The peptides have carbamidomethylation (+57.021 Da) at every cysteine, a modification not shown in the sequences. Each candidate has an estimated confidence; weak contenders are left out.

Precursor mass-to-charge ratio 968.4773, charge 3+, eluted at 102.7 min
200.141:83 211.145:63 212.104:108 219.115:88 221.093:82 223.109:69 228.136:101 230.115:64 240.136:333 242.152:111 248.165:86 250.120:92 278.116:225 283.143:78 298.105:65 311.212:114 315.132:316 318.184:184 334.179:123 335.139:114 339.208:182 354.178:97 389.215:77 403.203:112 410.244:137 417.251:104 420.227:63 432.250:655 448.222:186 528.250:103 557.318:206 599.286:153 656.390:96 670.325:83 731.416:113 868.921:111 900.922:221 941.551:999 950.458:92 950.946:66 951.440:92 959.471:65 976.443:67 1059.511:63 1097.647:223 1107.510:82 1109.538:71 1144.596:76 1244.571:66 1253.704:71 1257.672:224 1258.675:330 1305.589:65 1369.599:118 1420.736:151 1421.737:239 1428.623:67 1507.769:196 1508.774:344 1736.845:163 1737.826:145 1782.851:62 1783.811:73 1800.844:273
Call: IGYNPAAVAFVPISGW(+15.99)HGDNM(+15.99)LEPSTK (very weak, 30%); alternatively IGYNPAAVAFVP(+15.99)ISGWHGDNM(+15.99)LEPSTK (very weak, 10%)
Peak identities (first sequence): 432.250 (y4) | 240.136 (internal PAA) | 1800.844 (y16) | 900.922 (y16^2+) | 557.318 (internal PAAVAF) | 448.222 (b4) | 318.184 (internal VAF) | 339.208 (internal PAAV) | 1736.845 (y16-CH4SO) | 599.286 (b6-NH3) | 410.244 (internal PAAVA) | 334.179 (b3) | 335.139 (internal GYN) | 868.921 (y16-CH4SO^2+) | 242.152 (internal AAV) | 417.251 (internal VAFV) | 528.250 (b5-NH3) | 354.178 (internal NPAA) | 950.458 (y17^2+) | 248.165 (y2) | 670.325 (b7-NH3) | 1107.510 (y10) | 283.143 (internal NPA) | 1783.811 (y16-NH3) | 1428.623 (y12-H2O) | 1244.571 (y11) | 420.227 (a4) | 1059.511 (y19^2+)

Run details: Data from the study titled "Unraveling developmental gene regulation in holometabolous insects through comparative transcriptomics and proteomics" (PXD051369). Derived from Bombyx mori. Recorded for this sample: material: whole animal; time: egg, freshly laid (white); stage: egg. Protein cleavage by trypsin. MS2 spectra: HCD, acquired on Orbitrap Exploris 480.